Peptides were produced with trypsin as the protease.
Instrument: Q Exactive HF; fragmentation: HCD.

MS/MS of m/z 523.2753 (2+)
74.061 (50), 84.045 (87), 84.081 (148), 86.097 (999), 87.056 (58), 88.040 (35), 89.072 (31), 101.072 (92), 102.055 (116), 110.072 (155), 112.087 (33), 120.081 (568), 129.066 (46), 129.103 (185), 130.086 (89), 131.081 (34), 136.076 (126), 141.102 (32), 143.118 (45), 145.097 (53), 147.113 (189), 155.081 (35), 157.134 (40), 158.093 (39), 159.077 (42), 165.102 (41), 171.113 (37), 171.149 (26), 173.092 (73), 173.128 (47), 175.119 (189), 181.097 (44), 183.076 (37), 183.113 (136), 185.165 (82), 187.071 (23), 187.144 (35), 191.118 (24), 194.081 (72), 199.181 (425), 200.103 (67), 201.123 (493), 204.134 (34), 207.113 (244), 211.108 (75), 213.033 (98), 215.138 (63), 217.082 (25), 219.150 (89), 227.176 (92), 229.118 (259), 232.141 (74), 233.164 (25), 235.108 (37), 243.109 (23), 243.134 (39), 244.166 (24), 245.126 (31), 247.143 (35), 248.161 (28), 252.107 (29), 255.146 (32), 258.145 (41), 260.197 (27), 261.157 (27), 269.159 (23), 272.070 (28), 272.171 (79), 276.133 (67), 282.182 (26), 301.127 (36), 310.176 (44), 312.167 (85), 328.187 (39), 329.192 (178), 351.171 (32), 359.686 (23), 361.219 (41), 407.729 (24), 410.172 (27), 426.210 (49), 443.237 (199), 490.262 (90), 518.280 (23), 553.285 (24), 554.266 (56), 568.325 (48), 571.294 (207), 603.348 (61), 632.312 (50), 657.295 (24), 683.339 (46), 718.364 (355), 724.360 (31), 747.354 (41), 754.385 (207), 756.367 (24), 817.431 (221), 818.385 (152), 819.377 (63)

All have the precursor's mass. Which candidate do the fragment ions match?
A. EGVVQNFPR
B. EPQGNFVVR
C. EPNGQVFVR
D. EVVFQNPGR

Answer: D (EVVFQNPGR).

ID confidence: 99%
Ion assignments: 84.045: E-H2O immonium; 87.056: N immonium; 101.072: Q immonium; 102.055: a1; 112.087: R-NH3 immonium; 120.081: F immonium; 158.093: y1-NH3; 175.119: y1; 201.123: a2; 211.108: b2-H2O; 229.118: b2; 232.141: y2; 310.176: b3-H2O; 312.167: y3-NH3; 328.187: b3; 329.192: y3; 351.171: y6-NH3++; 359.686: y6++; 426.210: y4-NH3; 443.237: y4; 554.266: y5-NH3; 571.294: y5; 718.364: y6; 817.431: y7